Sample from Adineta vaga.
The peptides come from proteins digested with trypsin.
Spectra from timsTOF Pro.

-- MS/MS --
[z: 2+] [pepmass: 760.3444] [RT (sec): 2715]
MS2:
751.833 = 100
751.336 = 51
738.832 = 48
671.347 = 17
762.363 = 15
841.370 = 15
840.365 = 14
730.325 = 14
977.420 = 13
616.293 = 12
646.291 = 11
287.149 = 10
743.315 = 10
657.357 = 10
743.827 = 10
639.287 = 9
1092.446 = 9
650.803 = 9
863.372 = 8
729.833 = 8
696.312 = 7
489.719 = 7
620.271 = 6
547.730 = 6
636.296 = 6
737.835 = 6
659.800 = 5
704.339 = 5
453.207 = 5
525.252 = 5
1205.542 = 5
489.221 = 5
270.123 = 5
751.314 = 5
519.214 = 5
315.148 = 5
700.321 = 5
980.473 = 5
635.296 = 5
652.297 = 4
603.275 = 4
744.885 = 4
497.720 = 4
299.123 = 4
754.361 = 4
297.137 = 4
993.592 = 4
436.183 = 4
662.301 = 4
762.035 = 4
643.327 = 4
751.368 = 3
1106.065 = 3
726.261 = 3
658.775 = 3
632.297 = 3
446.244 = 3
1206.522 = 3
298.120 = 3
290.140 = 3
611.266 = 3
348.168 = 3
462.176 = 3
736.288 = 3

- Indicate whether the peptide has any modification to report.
  No, there is none to report.

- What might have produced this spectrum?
  - QWLDHSNWYDR (confidence 0.99)

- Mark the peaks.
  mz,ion
287.149,a(2)
290.140,y(2)
297.137,b(2)-H2O
298.120,b(2)-NH3
315.148,b(2)
436.183,y(3)-NH3
453.207,y(3)
489.221,y(7)^2+
525.252,b(4)-H2O
603.275,y(9)^2+
639.287,y(4)
662.301,b(5)-H2O
696.312,y(10)^2+
751.336,precursor-H2O^2+
751.833,precursor-NH3^2+
840.365,y(6)
841.370,y(6) iso1
863.372,b(7)-H2O
977.420,y(7)
1092.446,y(8)
1205.542,y(9)

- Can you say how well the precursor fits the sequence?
  Using the theoretical m/z of 760.3393, one obtains an error of +6.7 ppm.

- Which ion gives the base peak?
  m/z 751.833 is labelled precursor-NH3^2+, which refers to the whole peptide after loss of ammonia.

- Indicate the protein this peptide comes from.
  Dynein axonemal heavy chain 7 (EDS130_LOCUS5955, A0A813U8H9, Adineta ricciae), residues 2072 to 2082; the same sequence is also encoded elsewhere (other genes: 2).

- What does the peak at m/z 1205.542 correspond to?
  mz=1205.542; ion=y(9); description=the last 9 residues (LDHSNWYDR), charge 1+